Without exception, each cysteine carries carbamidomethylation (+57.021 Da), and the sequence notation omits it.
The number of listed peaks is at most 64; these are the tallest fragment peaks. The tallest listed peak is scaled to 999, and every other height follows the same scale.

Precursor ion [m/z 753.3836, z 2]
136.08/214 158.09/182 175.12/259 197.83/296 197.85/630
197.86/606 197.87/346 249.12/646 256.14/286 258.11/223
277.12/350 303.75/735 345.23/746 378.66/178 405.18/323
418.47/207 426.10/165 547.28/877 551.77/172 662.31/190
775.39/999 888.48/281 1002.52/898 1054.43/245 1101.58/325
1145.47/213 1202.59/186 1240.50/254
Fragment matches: 158.09 is y1-17, 175.12 is y1, 249.12 is a2, 258.11 is internal EQ, 277.12 is b2, 345.23 is y3, 405.18 is b3, 547.28 is y5, 662.31 is y6, 775.39 is y7, 888.48 is y8, 1002.52 is y9, 1101.58 is y10
Best candidate: FEQVNLLDSDAVR
Assignment confidence: confident
Elemental formula: C65H104N18O23; Intensity explained: 57%; Bond coverage: 9 of 12; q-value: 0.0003; Protein: Methionine adenosyltransferase 2 subunit beta (MAT2B, A0A3Q2GW29); Location: 87-99; Measured neutral mass: 1504.753 Da

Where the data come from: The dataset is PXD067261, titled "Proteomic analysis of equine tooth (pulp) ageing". The sample comes from Equus caballus. Sample details: material: dental pulp of cheek tooth; extract: guanidine hydrochloride extract. Cleaved with trypsin. MS used: Q Exactive HF.